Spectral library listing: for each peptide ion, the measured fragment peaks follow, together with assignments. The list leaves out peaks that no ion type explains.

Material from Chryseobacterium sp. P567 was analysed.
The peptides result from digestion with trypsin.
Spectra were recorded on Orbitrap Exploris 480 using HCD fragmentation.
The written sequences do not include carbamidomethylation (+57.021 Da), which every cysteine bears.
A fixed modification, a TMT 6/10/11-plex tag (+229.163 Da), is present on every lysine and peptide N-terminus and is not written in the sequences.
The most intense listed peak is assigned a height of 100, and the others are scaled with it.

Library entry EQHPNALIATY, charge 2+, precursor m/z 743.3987
110.071 4 H immonium
136.076 3 Y immonium
173.092 2 AT internal
182.081 4 y1
212.103 6 PN internal
230.170 17 intact tag
283.143 11 PNA internal
336.155 2 y3-H2O
359.213 4 b1
396.224 6 PNAL internal
418.217 59 b5^2+
444.730 2 b6-H2O^2+
445.222 1 b6-NH3^2+
453.735 100 b6^2+
487.271 9 b2
501.764 4 b7-NH3^2+
510.277 48 b7^2+
566.820 8 b8^2+
596.334 9 a3
602.340 2 b9^2+
624.330 37 b3
835.424 3 b5
878.467 3 a6
906.459 4 b6
991.557 3 a7
1019.544 6 b7
1132.634 3 b8
Probability correct: 0.99

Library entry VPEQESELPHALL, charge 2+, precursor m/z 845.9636
110.071 80 H immonium
207.124 48 PH-CO internal
209.103 11 HA internal
230.170 65 intact tag
235.119 58 PH internal
301.244 33 a1
306.156 20 PHA internal
329.239 53 b1
419.240 11 LPHA internal
453.283 8 y4
550.334 26 y5
555.333 13 b3
683.391 10 b4
688.356 52 b10^2+
700.279 8 PEQESE internal
723.874 25 b11^2+
812.434 17 b5
881.456 5 b6-H2O
899.469 10 b6
1000.515 14 a7
1010.500 6 b7-H2O
1028.508 89 b7
1113.600 12 a8
1141.593 100 b8
1362.687 9 y12
Probability correct: 0.99